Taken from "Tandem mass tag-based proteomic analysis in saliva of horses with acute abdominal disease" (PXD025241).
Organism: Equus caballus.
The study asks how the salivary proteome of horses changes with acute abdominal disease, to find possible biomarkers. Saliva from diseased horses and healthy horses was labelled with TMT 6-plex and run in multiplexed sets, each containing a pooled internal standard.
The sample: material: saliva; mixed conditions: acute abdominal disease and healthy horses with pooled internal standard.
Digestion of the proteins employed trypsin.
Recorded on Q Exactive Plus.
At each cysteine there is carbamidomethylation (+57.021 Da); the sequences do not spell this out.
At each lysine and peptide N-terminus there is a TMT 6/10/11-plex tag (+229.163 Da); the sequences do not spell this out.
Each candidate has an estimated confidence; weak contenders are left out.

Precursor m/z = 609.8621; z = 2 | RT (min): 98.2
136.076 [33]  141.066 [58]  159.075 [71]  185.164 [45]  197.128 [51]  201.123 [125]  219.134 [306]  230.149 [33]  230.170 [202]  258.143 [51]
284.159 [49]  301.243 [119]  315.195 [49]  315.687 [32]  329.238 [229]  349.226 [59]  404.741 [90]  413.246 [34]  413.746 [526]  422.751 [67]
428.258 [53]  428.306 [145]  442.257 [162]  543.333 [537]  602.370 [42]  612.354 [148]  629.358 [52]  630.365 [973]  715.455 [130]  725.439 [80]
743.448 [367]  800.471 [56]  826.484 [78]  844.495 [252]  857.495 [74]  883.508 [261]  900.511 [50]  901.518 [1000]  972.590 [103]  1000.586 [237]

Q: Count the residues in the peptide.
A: Length: 10 residues.

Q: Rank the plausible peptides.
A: VVDSLTGVLS
Est. probability: 99%

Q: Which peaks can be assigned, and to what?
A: int(TG-18) = 141.066 | int(TG) = 159.075 | y2-18 = 201.123 | y2 = 219.134 | cleaved tag = 230.170 | int(TGV) = 258.143 | a1 = 301.243 | b1 = 329.238 | b2 = 428.306 | b3 = 543.333 | a4 = 602.370 | b4-18 = 612.354 | b4 = 630.365 | a5 = 715.455 | b5-18 = 725.439 | b5 = 743.448 | b6-18 = 826.484 | b6 = 844.495 | b7-18 = 883.508 | b7 = 901.518 | a8 = 972.590 | b8 = 1000.586

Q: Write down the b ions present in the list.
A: b1, b2, b3, b4, b5, b6, b7 and b8.

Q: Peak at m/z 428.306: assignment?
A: The signal at m/z 428.306 is annotated b2: the first 2 residues (VV), charge 1+.

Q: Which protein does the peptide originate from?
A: BPI fold containing family A member 2 (BPIFA2, F7DU87), residues 196 to 205; number of other genes with the same peptide: 1.

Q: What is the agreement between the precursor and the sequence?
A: The m/z should be 609.8608 in theory, so the error is +2.2 ppm.